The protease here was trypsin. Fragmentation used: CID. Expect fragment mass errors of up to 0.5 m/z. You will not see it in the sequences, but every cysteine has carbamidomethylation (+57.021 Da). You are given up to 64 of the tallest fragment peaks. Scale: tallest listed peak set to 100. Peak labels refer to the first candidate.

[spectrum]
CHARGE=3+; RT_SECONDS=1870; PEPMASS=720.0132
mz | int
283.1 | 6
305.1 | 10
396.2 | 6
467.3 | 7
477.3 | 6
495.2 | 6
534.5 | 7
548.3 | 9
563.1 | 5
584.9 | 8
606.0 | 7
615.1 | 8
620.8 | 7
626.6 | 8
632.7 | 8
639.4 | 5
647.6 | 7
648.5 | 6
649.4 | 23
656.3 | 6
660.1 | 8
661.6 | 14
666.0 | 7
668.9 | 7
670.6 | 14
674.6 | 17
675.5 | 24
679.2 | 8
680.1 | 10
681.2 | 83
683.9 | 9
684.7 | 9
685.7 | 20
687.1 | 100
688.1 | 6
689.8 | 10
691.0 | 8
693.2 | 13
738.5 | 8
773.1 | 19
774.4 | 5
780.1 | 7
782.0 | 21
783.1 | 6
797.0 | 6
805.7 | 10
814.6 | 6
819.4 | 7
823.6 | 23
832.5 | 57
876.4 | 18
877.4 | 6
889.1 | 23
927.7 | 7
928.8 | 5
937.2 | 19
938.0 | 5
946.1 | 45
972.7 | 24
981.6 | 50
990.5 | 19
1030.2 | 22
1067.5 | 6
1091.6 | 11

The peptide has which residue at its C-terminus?
Lysine (K).

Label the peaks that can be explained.
305.1 y3
548.3 y6
649.4 y7
819.4 y9
876.4 y10
990.5 y11
1091.6 y12
615.1 y13++
738.5 y15++
782.0 y16++
832.5 y17++
889.1 y18++
946.1 y19++
981.6 y20++
1030.2 y21++
687.1 y21+++
495.2 b5
1067.5 b10
534.5 b10++
584.9 b11++
670.6 b13++
773.1 y16-H2O++
823.6 y17-H2O++
661.6 b13-H2O++
877.4 y10 13C

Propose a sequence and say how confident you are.
VPANLTSSCHTNGVATAGDSAK
Posterior probability: 0.99

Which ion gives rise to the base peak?
m/z 687.1 corresponds to y21+++, i.e. the last 21 residues (PANLTSSCHTNGVATAGDSAK), charge 3+.

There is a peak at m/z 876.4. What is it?
m/z 876.4 corresponds to y10, i.e. the last 10 residues (GVATAGDSAK), charge 1+.

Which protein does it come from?
Inactive tyrosine-protein kinase PRAG1 (Prag1, Q571I4, Mus musculus), residues 565 to 586.

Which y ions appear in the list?
y3, y6, y7, y9, y10, y11, y12, y13, y15, y16, y17, y18, y19, y20 and y21.